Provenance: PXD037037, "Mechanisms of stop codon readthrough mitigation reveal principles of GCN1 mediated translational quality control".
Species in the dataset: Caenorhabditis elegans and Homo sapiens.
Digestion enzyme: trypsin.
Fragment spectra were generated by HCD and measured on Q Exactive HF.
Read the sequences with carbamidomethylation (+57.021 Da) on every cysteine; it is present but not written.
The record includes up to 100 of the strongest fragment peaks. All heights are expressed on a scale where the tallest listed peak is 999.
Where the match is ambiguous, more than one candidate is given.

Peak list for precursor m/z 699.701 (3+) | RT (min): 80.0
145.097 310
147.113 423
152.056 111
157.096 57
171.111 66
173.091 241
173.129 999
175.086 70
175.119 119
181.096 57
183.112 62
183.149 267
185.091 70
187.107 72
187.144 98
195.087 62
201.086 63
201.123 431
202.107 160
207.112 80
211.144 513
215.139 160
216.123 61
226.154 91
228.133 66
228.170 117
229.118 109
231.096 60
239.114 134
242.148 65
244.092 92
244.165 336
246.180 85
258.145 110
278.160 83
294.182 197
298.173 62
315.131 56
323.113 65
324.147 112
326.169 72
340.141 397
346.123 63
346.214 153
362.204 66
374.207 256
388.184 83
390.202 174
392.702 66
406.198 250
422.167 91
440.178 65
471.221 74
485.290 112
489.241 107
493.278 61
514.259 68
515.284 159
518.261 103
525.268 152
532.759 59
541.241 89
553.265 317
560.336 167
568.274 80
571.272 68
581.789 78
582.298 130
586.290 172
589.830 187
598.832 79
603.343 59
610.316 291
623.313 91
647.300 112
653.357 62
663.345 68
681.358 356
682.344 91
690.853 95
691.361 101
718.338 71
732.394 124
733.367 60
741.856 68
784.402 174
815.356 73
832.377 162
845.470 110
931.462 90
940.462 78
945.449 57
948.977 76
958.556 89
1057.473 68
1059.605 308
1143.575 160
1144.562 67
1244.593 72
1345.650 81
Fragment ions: a2 = 173.129, b2 = 201.123, y1 = 147.113, y7 = 832.377, y10 = 1143.575, y5 = 647.300, y2-H2O = 258.145, y4 = 518.261, y12 = 1345.650, y17-NH3(2+) = 940.462, y17(2+) = 948.977, y7-NH3 = 815.356, y11 = 1244.593, y6 = 718.338, y13(2+) = 741.856, b2-H2O = 183.112, y8 = 945.449, internal NAE = 315.131
Top candidate: TVTLTVHTTPTINAENQEK
Probability: 0.99
Modified residues: none
Chemical formula: C89H149N25O33
Matched intensity: 23%
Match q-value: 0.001
Source protein: Hemicentin (him-4, G5EG33)
Observed mass: 2096.081 Da